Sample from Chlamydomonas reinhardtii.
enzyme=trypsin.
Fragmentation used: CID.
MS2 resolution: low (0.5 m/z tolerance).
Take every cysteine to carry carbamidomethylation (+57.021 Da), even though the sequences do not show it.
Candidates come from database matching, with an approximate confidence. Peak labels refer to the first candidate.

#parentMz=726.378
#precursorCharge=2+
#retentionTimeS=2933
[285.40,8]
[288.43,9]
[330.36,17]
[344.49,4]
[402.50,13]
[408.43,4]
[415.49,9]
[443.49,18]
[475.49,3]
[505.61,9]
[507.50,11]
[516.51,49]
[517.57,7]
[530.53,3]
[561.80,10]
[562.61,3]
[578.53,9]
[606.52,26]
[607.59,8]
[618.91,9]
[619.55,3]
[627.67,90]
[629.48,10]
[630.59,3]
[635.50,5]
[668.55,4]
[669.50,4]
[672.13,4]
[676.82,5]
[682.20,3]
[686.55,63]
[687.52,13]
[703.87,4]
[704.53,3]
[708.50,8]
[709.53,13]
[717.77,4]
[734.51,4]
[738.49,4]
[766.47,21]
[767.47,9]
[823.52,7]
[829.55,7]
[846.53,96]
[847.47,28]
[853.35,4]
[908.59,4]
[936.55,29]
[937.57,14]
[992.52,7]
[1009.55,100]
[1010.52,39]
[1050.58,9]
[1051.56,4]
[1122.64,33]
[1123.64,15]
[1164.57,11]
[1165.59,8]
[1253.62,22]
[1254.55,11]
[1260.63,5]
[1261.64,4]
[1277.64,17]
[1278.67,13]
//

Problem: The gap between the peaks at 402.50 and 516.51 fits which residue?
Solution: Delta = 114.01; match: asparagine (N) (residue mass 114.04).

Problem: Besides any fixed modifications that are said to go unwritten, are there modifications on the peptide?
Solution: No, there is none to report.

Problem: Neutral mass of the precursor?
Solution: 1450.741 Da, the result of (m/z minus 1.00728) times 2.

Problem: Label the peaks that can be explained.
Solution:
* 288.43 = y2
* 402.50 = y3
* 516.51 = y4
* 629.48 = y5
* 686.55 = y6
* 846.53 = y7
* 1009.55 = y8
* 505.61 = y8²⁺
* 1122.64 = y9
* 561.80 = y9²⁺
* 1253.62 = y10
* 627.67 = y10²⁺
* 330.36 = b3
* 443.49 = b4
* 606.52 = b5
* 766.47 = b6
* 823.52 = b7
* 936.55 = b8
* 1050.58 = b9
* 1164.57 = b10
* 1277.64 = b11
* 829.55 = y7-NH3
* 992.52 = y8-NH3
* 1260.63 = b11-NH3
* 578.53 = a5
* 738.49 = a6
* 908.59 = a8
* 517.57 = y4 13C
* 607.59 = b5 13C
* 630.59 = y5 13C
* 687.52 = y6 13C
* 767.47 = b6 13C
* 847.47 = y7 13C
* 937.57 = b8 13C
* 1010.52 = y8 13C
* 1051.56 = b9 13C
* 1123.64 = y9 13C
* 1165.59 = b10 13C
* 1254.55 = y10 13C
* 1261.64 = b11-NH3 13C
* 1278.67 = b11 13C

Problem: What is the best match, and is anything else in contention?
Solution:
* VVMLYCGLNNIR 99%